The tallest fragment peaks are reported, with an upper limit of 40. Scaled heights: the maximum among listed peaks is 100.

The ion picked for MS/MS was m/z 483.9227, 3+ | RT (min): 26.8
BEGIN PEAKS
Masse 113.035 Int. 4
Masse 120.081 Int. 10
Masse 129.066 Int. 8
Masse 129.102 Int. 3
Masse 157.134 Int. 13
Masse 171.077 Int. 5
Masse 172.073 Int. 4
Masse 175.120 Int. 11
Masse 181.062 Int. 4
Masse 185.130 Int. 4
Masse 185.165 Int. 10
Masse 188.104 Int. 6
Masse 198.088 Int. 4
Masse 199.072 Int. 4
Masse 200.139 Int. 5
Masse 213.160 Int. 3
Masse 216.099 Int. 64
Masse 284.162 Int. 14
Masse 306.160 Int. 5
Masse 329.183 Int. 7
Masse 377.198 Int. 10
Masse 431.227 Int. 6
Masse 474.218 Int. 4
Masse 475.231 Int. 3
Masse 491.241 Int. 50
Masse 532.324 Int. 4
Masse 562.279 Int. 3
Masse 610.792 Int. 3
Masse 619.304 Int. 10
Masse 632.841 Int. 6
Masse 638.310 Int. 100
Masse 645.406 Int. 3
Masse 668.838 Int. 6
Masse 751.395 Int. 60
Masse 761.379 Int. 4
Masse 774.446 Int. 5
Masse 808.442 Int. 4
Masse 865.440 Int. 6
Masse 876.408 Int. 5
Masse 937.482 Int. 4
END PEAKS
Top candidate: not identified

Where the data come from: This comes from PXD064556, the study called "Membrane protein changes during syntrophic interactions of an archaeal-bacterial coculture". The study's record names Nitratidesulfovibrio vulgaris str. Hildenborough and Methanococcus maripaludis S2. Experimental condition: material: whole cells; medium: CCMA medium, anaerobic, 37 °C; time: stationary phase. Proteins were subjected to digestion with trypsin. Run on Orbitrap Exploris 480, fragmented with HCD.